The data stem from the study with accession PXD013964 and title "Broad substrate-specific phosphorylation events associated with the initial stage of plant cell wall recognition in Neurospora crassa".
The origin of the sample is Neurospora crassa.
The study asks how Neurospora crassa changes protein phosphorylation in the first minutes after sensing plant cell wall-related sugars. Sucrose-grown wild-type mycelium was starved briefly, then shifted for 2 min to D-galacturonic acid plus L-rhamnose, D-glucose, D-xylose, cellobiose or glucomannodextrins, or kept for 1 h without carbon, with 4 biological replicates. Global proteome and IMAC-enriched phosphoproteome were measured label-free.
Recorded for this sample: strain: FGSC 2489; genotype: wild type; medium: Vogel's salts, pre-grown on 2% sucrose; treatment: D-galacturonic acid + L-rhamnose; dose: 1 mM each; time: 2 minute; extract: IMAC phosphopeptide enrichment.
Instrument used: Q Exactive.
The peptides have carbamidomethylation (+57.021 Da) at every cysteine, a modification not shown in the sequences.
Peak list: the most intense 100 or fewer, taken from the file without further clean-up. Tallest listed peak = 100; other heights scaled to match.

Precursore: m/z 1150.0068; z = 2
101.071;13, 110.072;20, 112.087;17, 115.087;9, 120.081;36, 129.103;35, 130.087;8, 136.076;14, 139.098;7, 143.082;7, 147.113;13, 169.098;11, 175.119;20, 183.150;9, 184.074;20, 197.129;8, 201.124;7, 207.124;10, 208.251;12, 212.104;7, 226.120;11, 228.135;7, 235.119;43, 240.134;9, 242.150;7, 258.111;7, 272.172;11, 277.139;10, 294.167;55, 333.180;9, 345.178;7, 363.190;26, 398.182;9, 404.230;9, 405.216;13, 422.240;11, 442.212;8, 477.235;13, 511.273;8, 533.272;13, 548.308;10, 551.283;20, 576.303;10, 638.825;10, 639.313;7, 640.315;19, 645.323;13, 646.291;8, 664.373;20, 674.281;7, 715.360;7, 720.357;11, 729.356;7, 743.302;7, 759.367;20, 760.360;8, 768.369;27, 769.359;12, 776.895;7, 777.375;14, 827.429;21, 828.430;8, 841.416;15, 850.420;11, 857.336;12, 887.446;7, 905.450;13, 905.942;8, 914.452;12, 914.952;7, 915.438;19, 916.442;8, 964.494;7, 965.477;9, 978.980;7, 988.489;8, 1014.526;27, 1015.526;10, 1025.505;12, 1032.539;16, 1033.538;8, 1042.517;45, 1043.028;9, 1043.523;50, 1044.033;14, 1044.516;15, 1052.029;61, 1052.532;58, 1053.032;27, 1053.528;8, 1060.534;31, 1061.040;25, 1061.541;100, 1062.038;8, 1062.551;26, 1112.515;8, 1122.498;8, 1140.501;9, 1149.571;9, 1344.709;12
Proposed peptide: RHS[+79.9663]NVS[+79.9663]NPSVPHYLEQFK [0.80]; alternatively RHS[+79.9663]NVSNPS[+79.9663]VPHYLEQFK [0.15]
Observed mass: 2297.999 Da
Marked peaks (best match):
1061.541	y8
294.167	b2
1043.523	y8-18
120.081	imm F
129.103	y1-18
768.369	int. PHYLEQ
363.190	b3-98
1062.551	y8 isotope
827.429	y6
551.283	y4
664.373	y5
110.072	imm H
640.315	int. PHYLE
112.087	imm R-17
1044.516	y8-18 isotope
136.076	imm Y
477.235	b4-98
533.272	y4-18
405.216	y3-17
147.113	y1
101.071	imm Q
857.336	b7-98
1344.709	y11
422.240	y3
277.139	b2-17
576.303	b5-98
1140.501	b10-98
398.182	int. PHY
404.230	y3-18
130.087	y1-17
828.430	y6 isotope
511.273	int. PHYL
646.291	a5
743.302	b6-98
674.281	b5
964.494	y7